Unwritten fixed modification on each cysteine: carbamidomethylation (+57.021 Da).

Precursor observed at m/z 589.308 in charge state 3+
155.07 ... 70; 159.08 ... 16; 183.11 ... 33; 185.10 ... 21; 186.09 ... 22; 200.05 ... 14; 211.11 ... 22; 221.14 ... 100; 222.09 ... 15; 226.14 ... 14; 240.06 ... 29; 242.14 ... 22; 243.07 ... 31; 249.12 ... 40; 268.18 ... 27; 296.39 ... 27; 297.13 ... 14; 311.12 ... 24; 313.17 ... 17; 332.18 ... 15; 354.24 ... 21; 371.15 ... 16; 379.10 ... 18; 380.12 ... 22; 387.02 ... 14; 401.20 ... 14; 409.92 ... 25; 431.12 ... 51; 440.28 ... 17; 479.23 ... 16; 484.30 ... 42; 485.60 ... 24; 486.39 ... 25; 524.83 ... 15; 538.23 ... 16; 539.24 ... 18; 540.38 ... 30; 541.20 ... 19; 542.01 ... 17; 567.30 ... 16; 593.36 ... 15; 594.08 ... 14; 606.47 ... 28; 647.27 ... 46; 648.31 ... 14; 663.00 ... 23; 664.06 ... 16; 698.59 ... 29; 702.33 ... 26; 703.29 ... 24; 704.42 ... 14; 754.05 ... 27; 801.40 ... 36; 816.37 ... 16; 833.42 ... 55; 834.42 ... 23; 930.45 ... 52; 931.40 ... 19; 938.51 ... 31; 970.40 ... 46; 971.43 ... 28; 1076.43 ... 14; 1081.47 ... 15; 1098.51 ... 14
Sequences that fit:
* GGQQALLQHWSEYIK[+8.0142] (prob. 0.99)
Modifications: a heavy SILAC label on K15 | Elemental formula: C74[13C]6H120N20[15N]2O23 | Calculated monoisotopic mass: 1764.9039 Da | Explained intensity: 36% | Taxon: Homo sapiens | Residues whose order the peaks leave open: G1-Q3, S11-E12
Marked peaks: 155.07 (y1); 159.08 (imm(W)); 243.07 (b3); 268.18 (y2); 371.15 (b4); 431.12 (y3); 485.60 (y7^2+); 538.23 (b6-17); 606.47 (y9^2+); 647.27 (y5); 648.31 (y5 13C); 663.00 (y10^2+); 698.59 (y11^2+); 816.37 (y6-17); 833.42 (y6); 834.42 (y6 13C); 970.40 (y7); 971.43 (y7 13C); 1081.47 (y8-17); 1098.51 (y8)

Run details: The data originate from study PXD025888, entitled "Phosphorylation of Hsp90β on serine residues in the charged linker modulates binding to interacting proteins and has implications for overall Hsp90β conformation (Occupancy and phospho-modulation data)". The sample was prepared from Homo sapiens. Acquisition was done on Orbitrap Fusion. Low-resolution MS/MS; allow 0.5 m/z on fragment masses.